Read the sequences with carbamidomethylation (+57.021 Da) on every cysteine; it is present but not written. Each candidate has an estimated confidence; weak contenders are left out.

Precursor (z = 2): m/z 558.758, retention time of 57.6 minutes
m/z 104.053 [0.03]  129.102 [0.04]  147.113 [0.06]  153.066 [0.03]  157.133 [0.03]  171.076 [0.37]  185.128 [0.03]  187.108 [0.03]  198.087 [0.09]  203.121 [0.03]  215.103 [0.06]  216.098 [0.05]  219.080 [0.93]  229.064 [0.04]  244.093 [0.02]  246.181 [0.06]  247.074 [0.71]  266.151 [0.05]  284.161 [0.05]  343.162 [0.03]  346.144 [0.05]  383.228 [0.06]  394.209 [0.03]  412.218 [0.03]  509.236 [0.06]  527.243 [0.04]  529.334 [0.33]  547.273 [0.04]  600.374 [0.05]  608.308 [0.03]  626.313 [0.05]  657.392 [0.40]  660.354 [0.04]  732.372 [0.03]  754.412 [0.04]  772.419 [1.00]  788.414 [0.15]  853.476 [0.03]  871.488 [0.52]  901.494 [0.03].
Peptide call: unidentified
Measured neutral mass: 1115.501 Da

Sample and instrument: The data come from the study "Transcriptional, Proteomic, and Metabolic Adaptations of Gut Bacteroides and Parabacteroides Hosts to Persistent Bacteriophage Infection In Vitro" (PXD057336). Peptides were generated by digestion with trypsin. Run on Orbitrap Exploris 480, fragmented with HCD.